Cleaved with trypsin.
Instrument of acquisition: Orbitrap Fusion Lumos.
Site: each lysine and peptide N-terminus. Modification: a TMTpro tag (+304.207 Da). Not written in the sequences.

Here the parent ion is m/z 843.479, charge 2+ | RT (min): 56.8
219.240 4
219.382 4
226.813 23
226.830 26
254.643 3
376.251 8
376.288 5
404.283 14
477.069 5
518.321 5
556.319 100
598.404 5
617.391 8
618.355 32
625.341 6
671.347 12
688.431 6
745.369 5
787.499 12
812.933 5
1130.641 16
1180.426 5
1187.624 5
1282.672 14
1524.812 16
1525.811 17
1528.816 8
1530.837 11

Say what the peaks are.
ion	m/z
y5	556.32
y6 +N[Deamidated]	671.35
y13	1282.67
b1 +V	404.28
b3 +GG	518.32
b4 +V	617.39
b5 +A	688.43
b6 +V	787.50
b9 +VEN[Deamidated]	1130.64
a1	376.29

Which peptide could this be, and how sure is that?
VGGVAVVEN[Deamidated]GPQVR
Posterior probability: 0.99
Next best: none

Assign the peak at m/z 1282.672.
The ion y13 accounts for m/z 1282.672: the last 13 residues (GGVAVVENGPQVR), charge 1+.

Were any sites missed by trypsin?
None.